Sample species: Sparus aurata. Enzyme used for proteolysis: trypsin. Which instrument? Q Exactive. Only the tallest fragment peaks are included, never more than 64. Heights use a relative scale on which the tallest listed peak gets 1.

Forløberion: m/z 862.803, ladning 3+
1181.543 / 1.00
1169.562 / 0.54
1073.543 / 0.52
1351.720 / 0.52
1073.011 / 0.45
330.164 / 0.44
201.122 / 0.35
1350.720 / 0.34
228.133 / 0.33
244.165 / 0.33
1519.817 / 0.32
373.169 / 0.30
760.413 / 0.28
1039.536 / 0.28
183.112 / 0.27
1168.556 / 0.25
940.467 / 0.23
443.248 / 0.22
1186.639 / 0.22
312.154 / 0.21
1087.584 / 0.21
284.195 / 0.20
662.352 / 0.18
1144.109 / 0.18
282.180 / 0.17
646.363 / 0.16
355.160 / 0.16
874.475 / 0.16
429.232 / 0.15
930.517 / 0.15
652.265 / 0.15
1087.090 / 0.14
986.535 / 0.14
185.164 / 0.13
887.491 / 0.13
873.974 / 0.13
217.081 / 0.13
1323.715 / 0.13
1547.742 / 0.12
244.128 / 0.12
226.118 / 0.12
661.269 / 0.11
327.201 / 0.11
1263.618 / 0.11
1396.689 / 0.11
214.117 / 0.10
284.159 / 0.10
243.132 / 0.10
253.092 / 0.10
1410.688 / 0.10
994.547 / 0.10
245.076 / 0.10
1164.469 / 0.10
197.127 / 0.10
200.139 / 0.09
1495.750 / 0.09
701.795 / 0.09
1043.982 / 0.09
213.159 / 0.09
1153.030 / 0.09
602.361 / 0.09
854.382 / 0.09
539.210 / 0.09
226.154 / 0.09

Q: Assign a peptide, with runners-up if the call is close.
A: VTVNGQQLNLPVHLGEGEVSVIQR (high)

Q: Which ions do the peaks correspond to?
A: 183.112 = b2-H2O; 201.122 = b2; 282.180 = b3-H2O; 373.169 = internal-GEVS; 602.361 = y5; 662.352 = y12 2+; 760.413 = y14 2+; 873.974 = y16 2+; 874.475 = y16 2+ iso1; 887.491 = y8; 930.517 = y17 2+; 994.547 = y18 2+; 1087.090 = y20 2+; 1087.584 = y20 2+ iso1; 1144.109 = y21 2+; 1186.639 = y11; 1519.817 = y14

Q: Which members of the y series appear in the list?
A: y5, y8, y11, y12, y14, y16, y17, y18, y20 and y21.